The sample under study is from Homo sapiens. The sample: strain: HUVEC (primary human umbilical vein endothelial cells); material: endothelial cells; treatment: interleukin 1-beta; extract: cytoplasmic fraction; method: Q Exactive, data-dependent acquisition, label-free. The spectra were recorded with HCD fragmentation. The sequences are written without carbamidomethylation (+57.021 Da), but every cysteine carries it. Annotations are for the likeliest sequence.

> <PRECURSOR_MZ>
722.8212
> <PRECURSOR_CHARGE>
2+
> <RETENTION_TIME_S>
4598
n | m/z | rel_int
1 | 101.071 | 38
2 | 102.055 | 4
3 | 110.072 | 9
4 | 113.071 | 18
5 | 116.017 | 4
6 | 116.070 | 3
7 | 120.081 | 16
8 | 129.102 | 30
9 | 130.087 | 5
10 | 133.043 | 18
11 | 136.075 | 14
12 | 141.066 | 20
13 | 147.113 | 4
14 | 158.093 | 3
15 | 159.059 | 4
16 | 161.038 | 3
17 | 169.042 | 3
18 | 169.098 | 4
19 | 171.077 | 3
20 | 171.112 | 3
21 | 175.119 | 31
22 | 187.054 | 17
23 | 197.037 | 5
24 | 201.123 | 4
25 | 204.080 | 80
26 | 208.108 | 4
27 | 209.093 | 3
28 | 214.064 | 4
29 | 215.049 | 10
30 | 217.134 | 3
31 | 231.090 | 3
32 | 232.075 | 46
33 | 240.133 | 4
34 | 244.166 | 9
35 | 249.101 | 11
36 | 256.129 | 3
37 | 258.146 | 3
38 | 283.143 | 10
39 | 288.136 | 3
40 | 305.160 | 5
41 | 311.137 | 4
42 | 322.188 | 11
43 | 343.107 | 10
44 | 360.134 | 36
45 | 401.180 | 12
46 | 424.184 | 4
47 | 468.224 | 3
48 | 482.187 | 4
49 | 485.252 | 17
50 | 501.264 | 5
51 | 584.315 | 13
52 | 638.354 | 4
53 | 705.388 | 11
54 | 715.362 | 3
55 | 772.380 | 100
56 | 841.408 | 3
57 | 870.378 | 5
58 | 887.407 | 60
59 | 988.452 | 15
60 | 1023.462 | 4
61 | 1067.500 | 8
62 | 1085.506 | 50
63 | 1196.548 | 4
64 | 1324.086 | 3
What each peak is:
* 175.119 = y1
* 322.188 = y2
* 485.252 = y3
* 584.315 = y4
* 715.362 = y5
* 772.380 = y6
* 887.407 = y7
* 988.452 = y8
* 1085.506 = y9
* 232.075 = b2
* 360.134 = b3
* 158.093 = y1-17
* 305.160 = y2-17
* 468.224 = y3-17
* 870.378 = y7-17
* 1067.500 = y9-18
* 1196.548 = y10-17
* 214.064 = b2-18
* 343.107 = b3-17
* 133.043 = a1
* 204.080 = a2
* 283.143 = int. YF-28
* 288.136 = int. GMV
* 311.137 = int. YF
* 101.071 = imm(Q)
* 120.081 = imm(F)
* 136.075 = imm(Y)
Possible peptides:
* CAQPTN(+0.98)GMVYFR	high, 99%
Modified residues: deamidation on N6
Elemental formula: C62H93N17O19S2
Precursor error: +0.2 ppm
Matched intensity: 71%
Bond coverage: 10 of 11
Protein: Presequence protease, mitochondrial (PITRM1, Q5JRX3)
Location: 588-599